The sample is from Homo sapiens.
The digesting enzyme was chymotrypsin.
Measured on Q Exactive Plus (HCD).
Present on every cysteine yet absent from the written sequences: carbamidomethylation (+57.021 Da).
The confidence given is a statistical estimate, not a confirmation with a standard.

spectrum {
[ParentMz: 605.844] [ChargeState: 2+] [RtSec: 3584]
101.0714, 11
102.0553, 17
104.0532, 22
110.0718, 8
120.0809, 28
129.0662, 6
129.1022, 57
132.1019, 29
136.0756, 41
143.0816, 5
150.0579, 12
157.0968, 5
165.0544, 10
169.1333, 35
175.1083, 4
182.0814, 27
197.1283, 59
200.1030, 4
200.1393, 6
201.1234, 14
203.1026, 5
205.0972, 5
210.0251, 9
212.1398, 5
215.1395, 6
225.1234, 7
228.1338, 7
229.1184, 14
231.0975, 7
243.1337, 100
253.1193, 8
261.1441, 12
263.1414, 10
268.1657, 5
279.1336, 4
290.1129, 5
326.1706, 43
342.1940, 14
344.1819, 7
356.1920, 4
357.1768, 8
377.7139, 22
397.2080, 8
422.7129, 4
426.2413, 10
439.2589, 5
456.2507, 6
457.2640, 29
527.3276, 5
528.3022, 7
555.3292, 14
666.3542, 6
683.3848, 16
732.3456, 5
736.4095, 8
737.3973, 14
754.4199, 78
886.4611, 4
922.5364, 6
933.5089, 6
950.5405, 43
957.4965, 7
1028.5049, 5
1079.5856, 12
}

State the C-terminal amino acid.
Leucine or isoleucine, i.e. L/I.

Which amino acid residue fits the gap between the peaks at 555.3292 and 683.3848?
It works out to 128.0556, which fits glutamine (Q) (residue mass 128.0586).

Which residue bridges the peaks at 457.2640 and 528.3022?
The difference is 71.0382, which corresponds to alanine (A), residue mass 71.0371.

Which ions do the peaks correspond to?
132.1019 is y1 +L, 261.1441 is y2 +E, 457.2640 is y4 +PV, 528.3022 is y5 +A, 200.1393 is b2 +KA, 555.3292 is b5 +QQV, 683.3848 is b6 +Q, 342.1940 is b6 2+, 754.4199 is b7 +A, 377.7139 is b7 2+, 426.2413 is b8 2+ +P, 950.5405 is b9 +V, 1079.5856 is b10 +E, 243.1337 is y2-H2O, 439.2589 is y4-H2O, 666.3542 is b6-NH3, 736.4095 is b7-H2O, 737.3973 is b7-NH3, 933.5089 is b9-NH3, 527.3276 is a5, 169.1333 is internal PV-CO, 197.1283 is internal PV, 200.1030 is internal AQ, 201.1234 is internal VE-CO, 228.1338 is internal QV, 229.1184 is internal VE, 268.1657 is internal APV, 326.1706 is internal PVE, 356.1920 is internal QQV, 397.2080 is internal APVE, 101.0714 is immonium Q, 102.0553 is immonium E

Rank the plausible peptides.
KAQQVQAPVEL (almost certain, 99%)

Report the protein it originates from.
Protein-arginine deiminase type-1 (PADI1, Q9ULC6), residues 453 to 463; the same sequence is also encoded elsewhere (other genes: 1).